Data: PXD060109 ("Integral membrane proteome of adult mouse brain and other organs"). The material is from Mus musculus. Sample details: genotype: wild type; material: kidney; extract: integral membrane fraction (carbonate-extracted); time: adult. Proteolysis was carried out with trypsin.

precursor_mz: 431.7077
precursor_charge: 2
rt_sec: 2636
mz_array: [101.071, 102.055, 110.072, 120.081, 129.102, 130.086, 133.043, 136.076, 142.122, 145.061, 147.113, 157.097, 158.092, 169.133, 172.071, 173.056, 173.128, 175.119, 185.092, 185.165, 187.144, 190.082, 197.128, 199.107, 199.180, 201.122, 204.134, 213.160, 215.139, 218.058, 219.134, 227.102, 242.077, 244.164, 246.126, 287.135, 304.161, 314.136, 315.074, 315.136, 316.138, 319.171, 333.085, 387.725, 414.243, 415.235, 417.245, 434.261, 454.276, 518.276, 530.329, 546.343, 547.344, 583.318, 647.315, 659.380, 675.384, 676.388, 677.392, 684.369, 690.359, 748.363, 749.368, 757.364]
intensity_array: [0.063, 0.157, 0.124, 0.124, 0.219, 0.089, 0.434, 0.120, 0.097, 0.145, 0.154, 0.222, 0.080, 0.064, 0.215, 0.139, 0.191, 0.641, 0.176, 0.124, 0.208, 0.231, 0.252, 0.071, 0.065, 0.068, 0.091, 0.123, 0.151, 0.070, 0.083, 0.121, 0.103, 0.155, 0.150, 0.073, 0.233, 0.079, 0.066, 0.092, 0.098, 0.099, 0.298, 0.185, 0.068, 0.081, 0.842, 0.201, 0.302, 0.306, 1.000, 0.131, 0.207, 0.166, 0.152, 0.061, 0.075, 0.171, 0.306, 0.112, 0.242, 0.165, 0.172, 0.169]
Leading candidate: DGC(+57.02)IIER
Estimated probability: 99%
Competing matches: nothing close
Modifications: carbamidomethylation on C3; Share of listed intensity explained: 37%; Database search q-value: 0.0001; Source protein: ATP-binding cassette sub-family B member 6 (Abcb6, Q9DC29); Protein positions: 799-805; Neutral mass: 861.401 Da; Order not fixed by the main ion series: D1-G2
Labelled peaks: 102.06: E immonium | 133.04: C(cam) immonium | 145.06: a2 | 158.09: y1-NH3 | 173.06: b2 | 175.12: y1 | 287.14: y2-NH3 | 304.16: y2 | 315.07: b3-H2O | 333.09: b3 | 417.25: y3 | 530.33: y4 | 690.36: y5